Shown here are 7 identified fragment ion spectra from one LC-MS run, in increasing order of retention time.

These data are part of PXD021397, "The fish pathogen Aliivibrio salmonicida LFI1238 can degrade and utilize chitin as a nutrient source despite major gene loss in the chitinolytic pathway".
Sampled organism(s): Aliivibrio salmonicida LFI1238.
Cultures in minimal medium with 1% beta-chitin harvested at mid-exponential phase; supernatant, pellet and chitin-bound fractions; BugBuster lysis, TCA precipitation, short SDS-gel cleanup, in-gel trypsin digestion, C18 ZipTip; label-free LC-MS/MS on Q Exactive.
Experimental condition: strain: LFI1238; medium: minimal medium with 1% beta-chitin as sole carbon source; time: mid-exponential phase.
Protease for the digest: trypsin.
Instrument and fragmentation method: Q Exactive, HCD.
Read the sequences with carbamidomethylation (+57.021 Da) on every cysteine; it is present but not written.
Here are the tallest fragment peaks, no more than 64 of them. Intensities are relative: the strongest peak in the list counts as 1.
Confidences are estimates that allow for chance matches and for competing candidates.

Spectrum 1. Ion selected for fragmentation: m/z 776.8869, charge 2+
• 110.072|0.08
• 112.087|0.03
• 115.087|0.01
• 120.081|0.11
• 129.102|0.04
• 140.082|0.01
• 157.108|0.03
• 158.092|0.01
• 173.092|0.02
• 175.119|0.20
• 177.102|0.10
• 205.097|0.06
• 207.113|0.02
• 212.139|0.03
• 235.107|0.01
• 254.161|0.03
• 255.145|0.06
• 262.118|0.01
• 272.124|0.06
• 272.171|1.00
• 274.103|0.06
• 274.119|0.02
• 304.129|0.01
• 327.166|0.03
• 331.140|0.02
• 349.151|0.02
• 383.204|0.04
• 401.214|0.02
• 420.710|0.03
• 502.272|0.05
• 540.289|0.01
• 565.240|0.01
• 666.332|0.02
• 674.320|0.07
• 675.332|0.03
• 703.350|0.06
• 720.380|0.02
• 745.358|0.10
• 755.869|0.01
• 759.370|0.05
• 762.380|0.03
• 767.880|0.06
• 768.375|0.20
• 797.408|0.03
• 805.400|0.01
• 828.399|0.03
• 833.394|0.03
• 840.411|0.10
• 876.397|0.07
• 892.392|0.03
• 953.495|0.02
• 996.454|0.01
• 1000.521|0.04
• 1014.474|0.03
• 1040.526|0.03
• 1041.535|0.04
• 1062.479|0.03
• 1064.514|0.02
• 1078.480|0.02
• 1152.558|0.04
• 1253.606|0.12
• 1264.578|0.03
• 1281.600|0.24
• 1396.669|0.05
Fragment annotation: 175.119: y1 +R | 272.171: y2 +P | 401.214: y3 +E | 720.380: y5 +YR | 205.097: b2 +GF | 262.118: b3 +G | 349.151: b4 +S | 833.394: b8 | 996.454: b9 +Y | 1152.558: b10 +R | 1281.600: b11 +E | 157.108: y1-H2O | 158.092: y1-NH3 | 254.161: y2-H2O | 255.145: y2-NH3 | 383.204: y3-H2O | 540.289: y4-NH3 | 703.350: y5-NH3 | 840.411: y6-NH3 | 420.710: y6-NH3 2+ | 953.495: y7-NH3 | 1040.526: y8-NH3 | 666.332: y11-NH3 2+ | 331.140: b4-H2O | 565.240: b6-H2O | 1264.578: b11-NH3 | 177.102: a2 | 805.400: a8 | 1253.606: a11 | 767.880: prec-H2O 2+ | 768.375: prec-NH3 2+ | 207.113: int SF-CO | 235.107: int SF | 110.072: imm. H | 112.087: imm. R-NH3 | 120.081: imm. F | 1041.535: y8-NH3 isotope
Peptide: GFGSFSLHYREPR [almost certain]

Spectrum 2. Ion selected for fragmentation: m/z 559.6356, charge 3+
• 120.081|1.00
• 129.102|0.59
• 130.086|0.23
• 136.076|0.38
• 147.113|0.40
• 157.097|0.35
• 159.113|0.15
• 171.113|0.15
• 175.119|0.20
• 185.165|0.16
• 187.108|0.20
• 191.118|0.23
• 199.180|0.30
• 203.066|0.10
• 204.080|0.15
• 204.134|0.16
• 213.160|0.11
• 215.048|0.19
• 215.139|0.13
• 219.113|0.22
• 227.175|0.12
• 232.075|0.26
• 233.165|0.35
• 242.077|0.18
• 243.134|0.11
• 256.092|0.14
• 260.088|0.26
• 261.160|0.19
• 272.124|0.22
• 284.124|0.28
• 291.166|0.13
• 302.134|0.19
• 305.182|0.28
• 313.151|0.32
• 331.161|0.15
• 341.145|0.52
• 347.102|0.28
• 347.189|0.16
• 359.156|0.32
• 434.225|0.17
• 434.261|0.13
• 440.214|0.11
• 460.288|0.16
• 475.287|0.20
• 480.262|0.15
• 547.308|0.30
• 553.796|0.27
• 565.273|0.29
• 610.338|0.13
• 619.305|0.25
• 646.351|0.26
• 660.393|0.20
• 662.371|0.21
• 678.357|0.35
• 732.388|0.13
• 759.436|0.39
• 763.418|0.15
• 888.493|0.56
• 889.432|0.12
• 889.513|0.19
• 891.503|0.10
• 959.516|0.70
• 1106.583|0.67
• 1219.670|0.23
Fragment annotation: 147.113: y1 +K | 347.189: y3 +AE | 475.287: y4 +K | 759.436: y7 +GNI | 959.516: y9 +AE | 480.262: y9 2+ | 1106.583: y10 +F | 553.796: y10 2+ | 1219.670: y11 +I | 610.338: y11 2+ | 157.097: b2 +VG | 272.124: b3 +D | 359.156: b4 +S | 130.086: y1-NH3 | 341.145: b4-H2O | 440.214: b5-H2O | 129.102: a2 | 331.161: a4 | 159.113: int SV-CO | 185.165: int VI-CO | 187.108: int SV | 191.118: int FA-CO | 203.066: int DS | 213.160: int VI | 219.113: int FA | 233.165: int IF-CO | 242.077: int GDS-H2O | 260.088: int GDS | 261.160: int IF | 284.124: int DSV-H2O | 302.134: int DSV | 120.081: imm. F
Peptide: VGDSVIFAEGNIKAEK [almost certain]
Looks chimeric with: HLNAEIINEGEIATR (3+), giving 175.119: y1 | 460.288: y4 | 565.273: b5 | 646.351: y6 | 678.357: b6 | 889.432: y8

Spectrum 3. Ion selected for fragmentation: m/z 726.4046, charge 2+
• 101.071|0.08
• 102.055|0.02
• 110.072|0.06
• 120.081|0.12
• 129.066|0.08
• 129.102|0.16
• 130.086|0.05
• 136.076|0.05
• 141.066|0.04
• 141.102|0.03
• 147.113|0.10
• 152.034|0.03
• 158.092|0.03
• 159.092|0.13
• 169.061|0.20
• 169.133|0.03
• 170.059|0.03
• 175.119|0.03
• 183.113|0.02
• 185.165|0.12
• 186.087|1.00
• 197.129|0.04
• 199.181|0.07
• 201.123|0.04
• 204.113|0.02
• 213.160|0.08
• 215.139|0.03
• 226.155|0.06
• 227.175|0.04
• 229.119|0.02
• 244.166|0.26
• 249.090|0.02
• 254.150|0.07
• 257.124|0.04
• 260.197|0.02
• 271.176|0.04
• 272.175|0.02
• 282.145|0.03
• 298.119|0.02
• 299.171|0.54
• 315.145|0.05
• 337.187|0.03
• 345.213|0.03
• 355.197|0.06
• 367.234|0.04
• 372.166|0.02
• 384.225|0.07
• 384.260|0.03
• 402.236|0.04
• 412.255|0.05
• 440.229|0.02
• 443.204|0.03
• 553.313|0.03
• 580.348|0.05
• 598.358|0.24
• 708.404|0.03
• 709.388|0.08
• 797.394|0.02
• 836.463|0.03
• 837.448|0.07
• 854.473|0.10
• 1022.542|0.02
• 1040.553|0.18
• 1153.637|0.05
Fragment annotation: 147.113: y1 +K | 244.166: y2 +P | 345.213: y3 +T | 402.236: y4 +G | 598.358: y6 +PV | 854.473: y8 +QQ | 1040.553: y9 +W | 1153.637: y10 +L | 186.087: b2 +GQ | 299.171: b3 +L | 412.255: b4 +L | 129.102: y1-H2O | 130.086: y1-NH3 | 226.155: y2-H2O | 384.225: y4-H2O | 580.348: y6-H2O | 708.404: y7-H2O | 709.388: y7-NH3 | 355.197: y7-NH3 2+ | 836.463: y8-H2O | 837.448: y8-NH3 | 1022.542: y9-H2O | 169.061: b2-NH3 | 282.145: b3-NH3 | 158.092: a2 | 271.176: a3 | 384.260: a4 | 169.133: int PV-CO | 197.129: int PV | 199.181: int LL-CO | 227.175: int LL | 254.150: int PVG | 257.124: int QQ | 315.145: int WQ | 443.204: int WQQ | 101.071: imm. Q | 159.092: imm. W
Peptide: GQLLWQQPVGTPK [almost certain]

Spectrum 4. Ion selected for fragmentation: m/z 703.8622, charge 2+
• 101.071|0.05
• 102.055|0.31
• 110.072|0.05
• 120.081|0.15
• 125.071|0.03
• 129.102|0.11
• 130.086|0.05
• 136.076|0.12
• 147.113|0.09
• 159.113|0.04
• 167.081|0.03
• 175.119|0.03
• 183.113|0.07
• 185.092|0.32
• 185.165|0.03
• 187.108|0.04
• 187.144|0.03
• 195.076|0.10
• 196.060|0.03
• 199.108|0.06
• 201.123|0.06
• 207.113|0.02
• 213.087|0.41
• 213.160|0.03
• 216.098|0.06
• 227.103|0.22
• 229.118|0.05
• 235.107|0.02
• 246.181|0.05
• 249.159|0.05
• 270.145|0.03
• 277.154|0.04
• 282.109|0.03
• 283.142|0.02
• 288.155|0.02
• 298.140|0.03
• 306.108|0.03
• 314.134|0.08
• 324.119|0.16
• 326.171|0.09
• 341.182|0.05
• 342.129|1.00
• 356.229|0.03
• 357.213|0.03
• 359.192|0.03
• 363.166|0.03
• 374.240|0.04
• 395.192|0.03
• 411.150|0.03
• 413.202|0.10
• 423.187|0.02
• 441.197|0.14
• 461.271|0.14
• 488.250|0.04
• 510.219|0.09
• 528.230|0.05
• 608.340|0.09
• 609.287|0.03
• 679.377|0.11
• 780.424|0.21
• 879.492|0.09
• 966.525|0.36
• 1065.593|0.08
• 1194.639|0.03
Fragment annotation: 147.113: y1 +K | 246.181: y2 +V | 374.240: y3 +Q | 461.271: y4 +S | 608.340: y5 +F | 679.377: y6 +A | 780.424: y7 +T | 879.492: y8 +V | 966.525: y9 +S | 1065.593: y10 +V | 1194.639: y11 +E | 213.087: b2 +DP | 342.129: b3 +E | 441.197: b4 +V | 528.230: b5 +S | 129.102: y1-H2O | 130.086: y1-NH3 | 356.229: y3-H2O | 357.213: y3-NH3 | 195.076: b2-H2O | 324.119: b3-H2O | 423.187: b4-H2O | 510.219: b5-H2O | 609.287: b6-H2O | 185.092: a2 | 314.134: a3 | 413.202: a4 | 159.113: int VS-CO | 183.113: int VT-H2O | 187.108: int VS | 199.108: int PE-CO | 201.123: int VT | 207.113: int FS-CO | 216.098: int SQ | 227.103: int PE | 229.118: int EV | 235.107: int FS | 270.145: int SVT-H2O | 288.155: int SVT | 326.171: int PEV | 359.192: int SVTA | 363.166: int FSQ | 101.071: imm. Q | 102.055: imm. E | 120.081: imm. F
Peptide: DPEVSVTAFSQVK [almost certain]

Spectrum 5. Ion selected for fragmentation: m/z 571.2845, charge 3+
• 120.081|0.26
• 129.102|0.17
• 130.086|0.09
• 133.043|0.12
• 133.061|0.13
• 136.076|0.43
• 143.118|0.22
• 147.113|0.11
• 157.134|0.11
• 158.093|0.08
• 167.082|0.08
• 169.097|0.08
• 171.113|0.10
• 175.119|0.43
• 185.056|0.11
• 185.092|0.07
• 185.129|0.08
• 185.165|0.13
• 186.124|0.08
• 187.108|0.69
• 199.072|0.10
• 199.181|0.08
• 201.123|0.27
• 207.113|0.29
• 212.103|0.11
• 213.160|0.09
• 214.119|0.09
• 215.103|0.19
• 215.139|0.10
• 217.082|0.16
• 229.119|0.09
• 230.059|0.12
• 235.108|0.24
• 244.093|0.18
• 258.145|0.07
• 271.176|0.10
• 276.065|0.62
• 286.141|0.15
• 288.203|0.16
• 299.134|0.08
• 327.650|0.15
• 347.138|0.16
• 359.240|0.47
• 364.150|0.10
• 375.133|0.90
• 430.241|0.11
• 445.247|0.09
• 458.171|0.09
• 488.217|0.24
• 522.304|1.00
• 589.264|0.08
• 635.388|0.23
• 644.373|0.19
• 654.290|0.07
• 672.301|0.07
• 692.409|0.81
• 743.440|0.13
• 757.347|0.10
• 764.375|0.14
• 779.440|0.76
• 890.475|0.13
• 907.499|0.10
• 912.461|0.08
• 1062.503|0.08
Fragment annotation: 175.119: y1 +R | 288.203: y2 +L | 359.240: y3 +A | 522.304: y4 +Y | 635.388: y5 +L | 692.409: y6 +G | 779.440: y7 +S | 907.499: y8 +Q | 276.065: b2 +CD | 375.133: b3 +V | 488.217: b4 +L | 589.264: b5 +T | 158.093: y1-NH3 | 271.176: y2-NH3 | 890.475: y8-NH3 | 445.247: y8-H2O 2+ | 672.301: b6-H2O | 133.043: a1 | 347.138: a3 | 143.118: int GL-CO | 157.134: int AL-CO | 171.113: int GL | 185.129: int AL | 185.165: int VL-CO | 187.108: int DV-CO | 199.072: int TD-H2O | 207.113: int YA-CO | 213.160: int VL | 215.103: int DV | 215.139: int LT | 217.082: int TD | 235.108: int YA | 244.093: int DQ | 258.145: int SGL | 136.076: imm. Y
Peptide: CDVLTTDQSGLYALR [almost certain]

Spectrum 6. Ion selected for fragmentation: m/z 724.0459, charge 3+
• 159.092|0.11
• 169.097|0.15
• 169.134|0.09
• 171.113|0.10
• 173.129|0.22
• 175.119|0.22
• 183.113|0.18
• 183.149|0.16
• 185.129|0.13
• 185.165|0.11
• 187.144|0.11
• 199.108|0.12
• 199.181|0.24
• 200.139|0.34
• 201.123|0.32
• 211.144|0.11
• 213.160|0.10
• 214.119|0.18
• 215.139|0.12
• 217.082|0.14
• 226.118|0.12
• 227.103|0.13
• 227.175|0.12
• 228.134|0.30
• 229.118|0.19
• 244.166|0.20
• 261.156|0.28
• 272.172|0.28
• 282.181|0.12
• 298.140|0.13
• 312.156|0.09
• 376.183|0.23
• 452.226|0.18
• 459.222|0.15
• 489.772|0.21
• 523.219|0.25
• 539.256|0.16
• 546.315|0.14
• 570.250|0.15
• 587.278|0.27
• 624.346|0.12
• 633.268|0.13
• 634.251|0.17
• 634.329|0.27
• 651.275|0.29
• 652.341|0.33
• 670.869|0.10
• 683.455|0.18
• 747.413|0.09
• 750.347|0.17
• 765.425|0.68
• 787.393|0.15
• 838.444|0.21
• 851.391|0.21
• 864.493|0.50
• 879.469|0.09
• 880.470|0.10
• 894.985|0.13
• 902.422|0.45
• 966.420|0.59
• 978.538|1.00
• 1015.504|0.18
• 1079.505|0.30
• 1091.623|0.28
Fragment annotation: 261.156: y2 +NK | 376.183: y3 +D | 523.219: y4 +M[+15.9949] | 651.275: y5 +Q | 750.347: y6 +V | 851.391: y7 +T | 966.420: y8 +D | 1079.505: y9 +I | 452.226: b4 | 539.256: b5 +S | 652.341: b6 +L | 765.425: b7 +L | 864.493: b8 +V | 978.538: b9 +N | 489.772: b9 2+ | 1091.623: b10 +I | 546.315: b10 2+ | 459.222: y4-CH4SO | 587.278: y5-CH4SO | 633.268: y5-H2O | 634.251: y5-NH3 | 787.393: y7-CH4SO | 902.422: y8-CH4SO | 1015.504: y9-CH4SO | 298.140: b3-NH3 | 634.329: b6-H2O | 747.413: b7-H2O | 624.346: a6 | 173.129: int SL-CO | 183.113: int SL-H2O | 185.165: int LV-CO | 199.181: int LL-CO | 200.139: int NL-CO | 201.123: int SL | 213.160: int LV | 214.119: int VN | 217.082: int DT | 227.175: int LL | 228.134: int NL | 229.118: int ID
Peptide: SNLHSLLVNIIDTVQM[+15.9949]DNK [almost certain]

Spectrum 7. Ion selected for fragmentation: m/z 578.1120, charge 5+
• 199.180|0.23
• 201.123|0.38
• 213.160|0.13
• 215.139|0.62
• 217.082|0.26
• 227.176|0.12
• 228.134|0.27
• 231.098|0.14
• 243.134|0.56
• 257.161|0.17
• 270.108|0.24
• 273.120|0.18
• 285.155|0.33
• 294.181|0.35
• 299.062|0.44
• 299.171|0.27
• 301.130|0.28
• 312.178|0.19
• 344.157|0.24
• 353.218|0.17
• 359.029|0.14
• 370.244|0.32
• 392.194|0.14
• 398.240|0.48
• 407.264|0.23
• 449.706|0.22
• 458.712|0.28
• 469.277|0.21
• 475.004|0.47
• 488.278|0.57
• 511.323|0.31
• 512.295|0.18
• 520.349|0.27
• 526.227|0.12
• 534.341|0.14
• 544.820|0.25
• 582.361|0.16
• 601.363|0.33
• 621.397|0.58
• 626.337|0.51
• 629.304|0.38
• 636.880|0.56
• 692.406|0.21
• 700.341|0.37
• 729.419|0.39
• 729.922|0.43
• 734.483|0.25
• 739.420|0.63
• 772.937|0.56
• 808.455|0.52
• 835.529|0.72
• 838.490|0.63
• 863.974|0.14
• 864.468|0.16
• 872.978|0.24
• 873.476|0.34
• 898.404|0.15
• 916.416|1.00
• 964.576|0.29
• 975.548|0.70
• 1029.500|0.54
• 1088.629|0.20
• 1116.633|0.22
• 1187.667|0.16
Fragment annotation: 312.178: y2 +HR | 512.295: y4 +SI | 626.337: y5 +N | 739.420: y6 +I | 838.490: y7 +V | 975.548: y8 +H | 488.278: y8 2+ | 1088.629: y9 +L | 544.820: y9 2+ | 601.363: y10 2+ +L | 636.880: y11 2+ +A | 729.419: y13 2+ +GQ | 772.937: y14 2+ +S | 808.455: y15 2+ +A | 872.978: y16 2+ +E | 301.130: b2 +YH | 629.304: b6 | 700.341: b7 +A | 916.416: b9 +TD | 458.712: b9 2+ | 1029.500: b10 +I | 863.974: y16-H2O 2+ | 864.468: y16-NH3 2+ | 392.194: b8-H2O 2+ | 898.404: b9-H2O | 449.706: b9-H2O 2+ | 199.180: int II-CO | 201.123: int SI | 213.160: int VI | 215.139: int IE-CO | 217.082: int TD | 227.176: int II | 243.134: int IE | 273.120: int SGQ | 344.157: int ASGQ | 729.922: y13 2+ isotope | 873.476: y16 2+ isotope
Peptide: YHGTGLATDIIEASGQALLHVINSIHR [almost certain]
Looks chimeric with: LGGAVLASTETLTLLFK (3+), giving 228.134: b3 | 294.181: y2 | 299.171: b4 | 398.240: b5 | 407.264: y3 | 511.323: b6 | 520.349: y4 | 582.361: b7 | 621.397: y5 | 734.483: y6 | 835.529: y7 | 964.576: y8